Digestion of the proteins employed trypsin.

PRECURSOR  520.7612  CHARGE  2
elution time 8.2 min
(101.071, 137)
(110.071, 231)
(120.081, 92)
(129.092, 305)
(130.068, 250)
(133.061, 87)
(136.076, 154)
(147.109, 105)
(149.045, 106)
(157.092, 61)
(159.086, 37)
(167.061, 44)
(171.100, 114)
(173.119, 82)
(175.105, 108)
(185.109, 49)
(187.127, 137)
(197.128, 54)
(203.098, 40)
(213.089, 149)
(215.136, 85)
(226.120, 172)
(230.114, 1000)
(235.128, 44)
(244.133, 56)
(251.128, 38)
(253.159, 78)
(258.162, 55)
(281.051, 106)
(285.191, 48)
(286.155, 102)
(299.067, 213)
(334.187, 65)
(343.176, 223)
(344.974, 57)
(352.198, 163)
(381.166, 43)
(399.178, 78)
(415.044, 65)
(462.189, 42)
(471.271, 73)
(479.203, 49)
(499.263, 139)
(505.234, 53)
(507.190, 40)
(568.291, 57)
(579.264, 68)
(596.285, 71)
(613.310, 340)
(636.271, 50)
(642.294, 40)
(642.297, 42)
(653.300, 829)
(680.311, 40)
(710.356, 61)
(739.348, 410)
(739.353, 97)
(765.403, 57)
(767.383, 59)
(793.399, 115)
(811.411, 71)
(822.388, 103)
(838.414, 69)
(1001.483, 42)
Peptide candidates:
  ITHFNPTPN: almost certain
Error: -0.8 ppm; Matched intensity: 36%; Bond coverage: 7 of 8; Neutral mass: 1039.508 Da
Assigned peaks: [(110.07, "imm(H)"), (120.08, "imm(F)"), (133.06, "y1"), (197.13, "b2-H2O"), (213.09, "y2-NH3"), (215.14, "b2"), (230.11, "y2"), (334.19, "b3-H2O"), (352.20, "b3"), (399.18, "internal HFN"), (471.27, "a4"), (499.26, "b4"), (596.29, "b5-NH3"), (613.31, "b5"), (710.36, "b6"), (793.40, "b7-H2O"), (811.41, "b7")]